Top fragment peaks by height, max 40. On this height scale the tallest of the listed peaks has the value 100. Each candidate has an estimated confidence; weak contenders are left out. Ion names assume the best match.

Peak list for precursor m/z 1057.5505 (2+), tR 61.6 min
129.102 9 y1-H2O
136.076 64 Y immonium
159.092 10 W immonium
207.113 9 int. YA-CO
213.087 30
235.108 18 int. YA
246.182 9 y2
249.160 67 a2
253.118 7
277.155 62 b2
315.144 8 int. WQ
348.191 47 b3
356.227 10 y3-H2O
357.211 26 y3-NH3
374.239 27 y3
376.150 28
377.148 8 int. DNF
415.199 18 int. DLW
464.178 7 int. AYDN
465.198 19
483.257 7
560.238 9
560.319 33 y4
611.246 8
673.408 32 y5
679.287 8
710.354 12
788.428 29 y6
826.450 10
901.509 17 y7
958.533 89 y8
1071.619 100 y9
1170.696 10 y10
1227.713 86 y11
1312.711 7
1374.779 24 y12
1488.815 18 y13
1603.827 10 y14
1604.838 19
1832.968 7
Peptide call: IYAYDNFGVLGLDLWQVK, probability 99%
Mods: none
Monoisotopic mass: 2113.0884 Da
Matched intensity: 83%
Bonds covered: 15 of 17
Protein: Calreticulin (CALR, P27797)
Residues: 305-322
Taxon: Homo sapiens
Measured neutral mass: 2113.086 Da
Order taken from the database: I1-Y2, V17-K18

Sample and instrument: The sample analysed here came from Homo sapiens. Fragmentation mode: HCD.